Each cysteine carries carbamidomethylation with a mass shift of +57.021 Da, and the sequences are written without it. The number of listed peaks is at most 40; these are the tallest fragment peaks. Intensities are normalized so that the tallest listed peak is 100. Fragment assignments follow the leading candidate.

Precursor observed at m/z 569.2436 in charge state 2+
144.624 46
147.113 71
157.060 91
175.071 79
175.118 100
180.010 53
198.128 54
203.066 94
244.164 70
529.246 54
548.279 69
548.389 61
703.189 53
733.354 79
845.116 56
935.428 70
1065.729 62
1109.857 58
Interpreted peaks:
- 147.113: y1 +K
- 733.354: y5
- 935.428: y7 +SD
- 203.066: b2 +SD
- 175.071: a2
Leading candidate: SDSDWDREK (prob. 0.90)
Modified residues: none; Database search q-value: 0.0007

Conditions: Origin (species): Mycobacterium tuberculosis. Cells grown statically in Middlebrook 7H9 with OADC, bead-beating lysis, SDS/DTT, 1D SDS-PAGE, in-gel trypsin digestion (fractionated or total load), C18 cleanup; nano-LC C18 with Q Exactive HF, data-dependent top-25 HCD. Experimental condition: material: cells; medium: Middlebrook 7H9 with OADC; extract: whole-cell lysate, in-gel trypsin digest. The sample was digested using trypsin.